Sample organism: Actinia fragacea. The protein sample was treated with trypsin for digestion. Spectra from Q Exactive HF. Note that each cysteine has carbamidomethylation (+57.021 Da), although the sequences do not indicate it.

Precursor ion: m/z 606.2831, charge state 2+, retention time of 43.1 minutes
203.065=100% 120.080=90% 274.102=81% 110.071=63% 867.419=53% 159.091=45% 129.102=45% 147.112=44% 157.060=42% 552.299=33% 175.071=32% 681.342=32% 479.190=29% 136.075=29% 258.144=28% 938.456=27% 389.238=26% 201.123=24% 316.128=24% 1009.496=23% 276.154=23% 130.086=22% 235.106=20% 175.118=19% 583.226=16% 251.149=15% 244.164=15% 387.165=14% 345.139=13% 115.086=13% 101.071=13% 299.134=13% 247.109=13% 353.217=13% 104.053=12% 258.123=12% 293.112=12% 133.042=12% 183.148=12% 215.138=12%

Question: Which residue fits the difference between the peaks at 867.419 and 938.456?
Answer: The gap equals 71.037 and corresponds to alanine (A), which has a residue mass of 71.037.

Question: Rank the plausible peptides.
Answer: SDAAWEYIEK - confident, 99%

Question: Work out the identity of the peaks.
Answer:
147.112 → y1
276.154 → y2
389.238 → y3
552.299 → y4
681.342 → y5
867.419 → y6
938.456 → y7
1009.496 → y8
203.065 → b2
274.102 → b3
345.139 → b4
129.102 → y1-H2O
130.086 → y1-NH3
258.144 → y2-H2O
175.071 → a2
258.123 → internal AW
293.112 → internal EY
316.128 → internal WE
387.165 → internal AWE
479.190 → internal WEY
136.075 → imm(Y)
159.091 → imm(W)

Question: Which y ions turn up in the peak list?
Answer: y1, y2, y3, y4, y5, y6, y7 and y8.

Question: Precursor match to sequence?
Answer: The error is +0.8 ppm, given a calculated m/z of 606.2826.